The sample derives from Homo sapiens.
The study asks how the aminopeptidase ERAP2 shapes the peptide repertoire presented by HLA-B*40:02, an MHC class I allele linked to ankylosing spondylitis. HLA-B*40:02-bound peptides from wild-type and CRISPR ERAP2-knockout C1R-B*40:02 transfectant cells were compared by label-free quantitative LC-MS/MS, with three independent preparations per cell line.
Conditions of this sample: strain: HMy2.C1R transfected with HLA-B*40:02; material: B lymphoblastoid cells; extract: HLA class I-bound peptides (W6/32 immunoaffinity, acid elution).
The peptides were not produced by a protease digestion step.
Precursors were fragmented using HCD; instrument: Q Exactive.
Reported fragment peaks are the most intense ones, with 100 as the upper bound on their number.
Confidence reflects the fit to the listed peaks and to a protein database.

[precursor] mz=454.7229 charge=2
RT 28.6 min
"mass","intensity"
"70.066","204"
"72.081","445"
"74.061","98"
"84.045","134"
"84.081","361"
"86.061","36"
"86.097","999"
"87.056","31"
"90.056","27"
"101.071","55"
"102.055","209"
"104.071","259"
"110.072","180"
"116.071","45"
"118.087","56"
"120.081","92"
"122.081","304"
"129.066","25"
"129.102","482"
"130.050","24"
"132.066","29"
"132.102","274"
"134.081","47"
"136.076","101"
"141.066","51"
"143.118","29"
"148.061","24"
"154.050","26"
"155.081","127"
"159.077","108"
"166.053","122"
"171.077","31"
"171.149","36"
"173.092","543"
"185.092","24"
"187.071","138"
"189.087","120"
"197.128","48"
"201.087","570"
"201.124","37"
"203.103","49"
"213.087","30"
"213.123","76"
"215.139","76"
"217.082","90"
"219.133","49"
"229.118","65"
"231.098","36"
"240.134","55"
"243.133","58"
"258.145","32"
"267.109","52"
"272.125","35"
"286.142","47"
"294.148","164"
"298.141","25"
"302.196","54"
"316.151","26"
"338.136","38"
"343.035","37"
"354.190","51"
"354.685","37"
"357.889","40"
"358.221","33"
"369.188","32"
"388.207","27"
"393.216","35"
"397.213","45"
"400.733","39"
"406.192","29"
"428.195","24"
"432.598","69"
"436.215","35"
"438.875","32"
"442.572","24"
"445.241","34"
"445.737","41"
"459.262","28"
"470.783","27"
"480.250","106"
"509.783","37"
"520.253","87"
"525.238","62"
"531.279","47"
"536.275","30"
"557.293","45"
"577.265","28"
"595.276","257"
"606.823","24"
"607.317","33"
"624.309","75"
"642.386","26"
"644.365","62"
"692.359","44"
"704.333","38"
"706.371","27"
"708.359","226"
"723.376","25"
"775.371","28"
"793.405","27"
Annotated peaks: imm(L/I) at 86.097; b2 at 201.087; a2 at 173.092; imm(V) at 72.081; imm(K-NH3) at 84.081; y5 at 595.276; y6 at 708.359; imm(E) at 102.055; y2 at 294.148; imm(E-H2O) at 84.045; y1 at 166.053; y4 at 480.250; y6-CH4SO at 644.365; y5-CH4SO at 531.279; y6^2+ at 354.685; y3 at 393.216; y5-H2O at 577.265; int IDS at 316.151; y5^2+ at 298.141
Suggested sequence: AEIDSVKM[Oxidation] (prob. 99%)
Formula: C37H65N9O15S | Intensity explained: 45% | Backbone bonds with an ion: 6 of 7 | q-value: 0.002 | Protein match: Kinesin-like protein KIF14 (KIF14, Q15058) | Observed mass: 907.431 Da